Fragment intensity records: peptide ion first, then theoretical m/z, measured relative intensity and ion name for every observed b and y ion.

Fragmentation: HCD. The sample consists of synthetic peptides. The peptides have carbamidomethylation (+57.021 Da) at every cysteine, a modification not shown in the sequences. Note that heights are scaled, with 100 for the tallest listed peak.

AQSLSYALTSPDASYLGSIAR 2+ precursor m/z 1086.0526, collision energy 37
175.119	27 y1
200.103	42 b2
246.156	10 y2
287.135	31 b3
359.240	6 y3
400.219	2 b4
446.272	7 y4
503.294	21 y5
616.378	13 y6
650.314	2 b6
721.352	3 b7
779.441	8 y7
866.473	14 y8
937.510	100 y9
1052.537	8 y10
1149.590	85 y11
1236.622	61 y12
1337.670	75 y13
1450.754	42 y14
1521.791	35 y15
1684.854	13 y16
1771.886	13 y17

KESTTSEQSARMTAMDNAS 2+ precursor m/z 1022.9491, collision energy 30
258.145	12 b2
345.177	12 b3
406.157	4 y4
446.225	8 b4
537.197	8 y5
547.272	12 b5
608.234	4 y6
634.304	4 b6
719.336	8 b13++
754.854	23 b14++
763.347	12 b7
820.374	27 b15++
877.888	100 b16++
891.405	15 b8
934.909	62 b17++
970.428	92 b18++
978.437	8 b9
996.424	19 y9
1067.461	8 y10
1154.493	19 y11
1205.576	8 b11
1282.551	15 y12
1336.616	4 b12
1411.594	8 y13
1437.664	4 b13
1498.626	8 y14
1599.674	4 y15

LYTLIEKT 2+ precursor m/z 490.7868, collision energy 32
120.066	12 y1
248.160	74 y2
277.155	57 b2
377.203	50 y3
378.202	37 b3
431.258	4 b7++
490.287	46 y4
491.286	17 b4
603.371	33 y5
604.370	8 b5
704.419	100 y6
867.482	34 y7

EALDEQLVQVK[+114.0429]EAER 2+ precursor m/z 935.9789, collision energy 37
175.119	33 y1
201.087	42 b2
304.162	7 y2
314.171	8 b3
375.199	31 y3
429.198	14 b4
504.241	25 y4
558.241	7 b5
686.299	8 b6
746.379	47 y5
799.383	5 b7
845.448	47 y6
898.452	2 b8
973.506	92 y7
1072.575	100 y8
1185.659	59 y9
1313.717	29 y10
1442.760	15 y11
1557.787	16 y12
1670.871	2 y13